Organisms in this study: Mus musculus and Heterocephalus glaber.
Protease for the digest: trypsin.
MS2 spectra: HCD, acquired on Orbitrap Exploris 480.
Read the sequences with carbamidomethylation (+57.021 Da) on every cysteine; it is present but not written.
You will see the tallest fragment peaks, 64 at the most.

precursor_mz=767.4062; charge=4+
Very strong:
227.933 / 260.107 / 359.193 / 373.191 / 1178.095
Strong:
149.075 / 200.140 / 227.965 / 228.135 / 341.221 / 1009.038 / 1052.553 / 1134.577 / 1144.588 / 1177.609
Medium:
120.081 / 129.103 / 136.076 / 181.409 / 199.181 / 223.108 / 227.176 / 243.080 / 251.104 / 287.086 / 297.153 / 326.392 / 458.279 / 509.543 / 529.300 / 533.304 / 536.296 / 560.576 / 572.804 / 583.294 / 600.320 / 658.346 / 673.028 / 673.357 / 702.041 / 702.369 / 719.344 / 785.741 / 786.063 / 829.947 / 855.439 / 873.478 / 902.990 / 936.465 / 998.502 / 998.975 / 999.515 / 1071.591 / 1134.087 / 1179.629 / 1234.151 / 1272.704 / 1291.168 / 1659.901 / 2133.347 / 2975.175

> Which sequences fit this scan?
MQLINLSYSPDFEKKKPEFLEGLPDK - very strong, 99%

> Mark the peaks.
120.081 (imm F), 129.103 (y1-18), 136.076 (imm Y), 199.181 (internal LI-28), 200.140 (internal IN-28), 223.108 (internal SY-28), 227.176 (internal LI), 228.135 (internal IN), 243.080 (b2-17), 251.104 (internal SY), 260.107 (b2), 341.221 (internal LIN), 359.193 (y3), 373.191 (b3), 529.300 (y5), 572.804 (y10(2+)), 583.294 (b5-17), 600.320 (b5), 658.346 (y6), 673.028 (y17(3+)), 673.357 (y17(3+) M+1), 702.041 (y18(3+)), 702.369 (y18(3+) M+1), 902.990 (y15(2+)), 1009.038 (y17(2+)), 1052.553 (y18(2+)), 1134.087 (y19(2+)), 1144.588 (y10), 1177.609 (y20(2+)), 1234.151 (y21(2+)), 1272.704 (y11), 1291.168 (y22(2+))

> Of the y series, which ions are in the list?
y3, y5, y6, y10, y11, y15, y17, y18, y19, y20, y21 and y22.

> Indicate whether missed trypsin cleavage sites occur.
2 altogether: after K14 and K15.